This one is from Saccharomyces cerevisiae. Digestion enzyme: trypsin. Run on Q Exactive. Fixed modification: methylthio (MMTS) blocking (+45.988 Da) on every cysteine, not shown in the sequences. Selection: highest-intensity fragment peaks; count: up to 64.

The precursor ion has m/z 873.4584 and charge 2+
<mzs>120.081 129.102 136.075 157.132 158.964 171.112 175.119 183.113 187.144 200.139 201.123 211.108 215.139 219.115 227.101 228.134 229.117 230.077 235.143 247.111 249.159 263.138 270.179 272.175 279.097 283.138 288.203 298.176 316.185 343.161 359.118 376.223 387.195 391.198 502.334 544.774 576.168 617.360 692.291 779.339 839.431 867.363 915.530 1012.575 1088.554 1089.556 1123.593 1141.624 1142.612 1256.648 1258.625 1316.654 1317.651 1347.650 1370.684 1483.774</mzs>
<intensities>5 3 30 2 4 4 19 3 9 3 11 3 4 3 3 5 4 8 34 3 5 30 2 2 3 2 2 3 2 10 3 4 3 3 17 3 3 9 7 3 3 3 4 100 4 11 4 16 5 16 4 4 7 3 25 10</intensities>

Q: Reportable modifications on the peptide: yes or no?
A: None to report.

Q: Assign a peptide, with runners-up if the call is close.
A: VYLNDEPANLDTIIR (prob. 99%)

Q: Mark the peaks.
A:
136.08  imm. Y
175.12  y1
187.14  internal TI-28
200.14  internal LN-28
201.12  internal LD-28
215.14  internal TI
227.10  internal EP
228.13  internal LN
229.12  internal LD
230.08  internal ND
235.14  a2
263.14  b2
283.14  internal PAN
288.20  y2
343.16  internal LND
359.12  internal NDE
376.22  b3
391.20  internal YLN
502.33  y4
617.36  y5
915.53  y8
1012.58  y9
1123.59  y10-18
1141.62  y10
1256.65  y11
1370.68  y12
1483.77  y13